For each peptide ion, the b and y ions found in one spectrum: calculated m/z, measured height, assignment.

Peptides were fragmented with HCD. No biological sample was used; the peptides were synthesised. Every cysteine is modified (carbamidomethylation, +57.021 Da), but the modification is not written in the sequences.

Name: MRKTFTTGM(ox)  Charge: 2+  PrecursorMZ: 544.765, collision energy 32
166.053 (1.00) "y1"
223.075 (0.73) "y2"
288.149 (0.07) "b2"
324.122 (0.22) "y3"
332.684 (0.01) "b5++"
383.207 (0.03) "b6++"
416.244 (0.08) "b3"
425.170 (0.06) "y4"
433.731 (0.06) "b7++"
462.242 (0.09) "b8++"
517.292 (0.08) "b4"
572.238 (0.03) "y5"
664.360 (0.21) "b5"
765.408 (0.25) "b6"
801.381 (0.06) "y7"
866.455 (0.22) "b7"
923.477 (0.33) "b8"

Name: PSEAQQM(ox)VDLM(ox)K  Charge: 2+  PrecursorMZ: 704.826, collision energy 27
147.113 (0.68) "y1"
185.092 (0.83) "b2"
294.148 (0.77) "y2"
314.135 (0.94) "b3"
385.172 (0.96) "b4"
407.232 (0.95) "y3"
512.744 (0.09) "y8++"
513.230 (0.74) "b5"
522.259 (1.00) "y4"
548.262 (0.15) "y9++"
612.784 (0.10) "y10++"
621.328 (0.61) "y5"
656.300 (0.40) "y11++"
768.363 (0.56) "y6"
788.324 (0.29) "b7"
887.393 (0.46) "b8"
896.422 (0.59) "y7"
1002.420 (0.68) "b9"
1024.480 (0.59) "y8"
1095.517 (0.60) "y9"
1115.504 (0.20) "b10"
1224.560 (0.31) "y10"
1311.592 (0.39) "y11"

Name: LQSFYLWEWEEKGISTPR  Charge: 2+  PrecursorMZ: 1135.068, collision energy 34
175.119 (0.06) "y1"
242.150 (0.48) "b2"
272.172 (0.21) "y2"
329.182 (0.29) "b3"
373.219 (0.08) "y3"
460.251 (0.24) "y4"
476.250 (0.05) "b4"
573.336 (0.08) "y5"
601.812 (0.04) "y10++"
630.357 (0.43) "y6"
639.314 (0.10) "b5"
752.398 (0.03) "b6"
758.452 (0.31) "y7"
759.373 (0.06) "y12++"
815.915 (0.10) "y13++"
887.495 (0.32) "y8"
897.446 (0.05) "y14++"
970.981 (0.07) "y15++"
1014.497 (0.09) "y16++"
1016.537 (0.37) "y9"
1067.520 (0.04) "b8"
1202.616 (0.78) "y10"
1331.659 (0.75) "y11"
1517.738 (1.00) "y12"
1630.822 (0.44) "y13"
1793.886 (0.18) "y14"
1940.954 (0.04) "y15"

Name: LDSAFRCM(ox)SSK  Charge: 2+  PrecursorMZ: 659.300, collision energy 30
147.113 (0.30) "y1"
229.118 (0.21) "b2"
234.145 (0.16) "y2"
316.150 (0.07) "b3"
321.177 (0.10) "y3"
545.244 (1.00) "y9++"
602.758 (0.24) "y10++"
628.243 (0.02) "y5"
690.357 (0.06) "b6"
784.344 (0.03) "y6"
850.388 (0.06) "b7"
931.412 (0.11) "y7"
997.423 (0.02) "b8"
1002.450 (0.03) "y8"
1084.455 (0.06) "b9"
1089.482 (0.12) "y9"
1171.487 (0.13) "b10"
1204.509 (0.06) "y10"

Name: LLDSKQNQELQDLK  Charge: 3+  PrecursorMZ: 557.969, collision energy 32
147.113 (0.28) "y1"
227.175 (0.22) "b2"
260.197 (0.30) "y2"
375.224 (0.11) "y3"
503.282 (0.08) "y4"
558.288 (1.00) "y9++"
616.366 (0.11) "y5"
622.336 (0.11) "y10++"
665.852 (0.31) "y11++"
706.854 (0.05) "b12++"
723.365 (0.79) "y12++"
745.409 (0.11) "y6"
779.907 (0.34) "y13++"
987.511 (0.09) "y8"
1115.569 (0.06) "y9"